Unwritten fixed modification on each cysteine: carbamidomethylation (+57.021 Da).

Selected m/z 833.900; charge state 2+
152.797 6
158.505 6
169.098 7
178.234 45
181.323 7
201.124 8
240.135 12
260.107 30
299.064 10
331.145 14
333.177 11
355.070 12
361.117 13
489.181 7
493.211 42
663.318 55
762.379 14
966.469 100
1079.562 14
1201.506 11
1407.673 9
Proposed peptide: VCAEQIGFVGICGEK - 99%
Molecular formula: C71H115N19O23S2
Share of listed intensity explained: 71%
Backbone bonds with an ion: 8 of 14
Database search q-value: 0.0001
Source protein: Mediator of DNA damage checkpoint protein 1 (LOC113503656, A0A7E5WL66)
Organism: Trichoplusia ni
Peaks accounted for: 966.469 y9 | 663.318 y6 | 493.211 y4 | 260.107 b2 | 331.145 b3 | 762.379 y7 | 1079.562 y10 | 361.117 CAE internal | 333.177 y3 | 1407.673 y13 | 489.181 CAEQ internal

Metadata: Species in the dataset: Spodoptera frugiperda and Trichoplusia ni. Sample conditions: strain: High Five; material: cells; extract: tryptic peptides, high pH reversed-phase prefractionated; method: MaxQuant Andromeda peak list, HCD FTMS. The enzyme used for digestion was trypsin. Note that fragments of known charge are reported as if singly charged.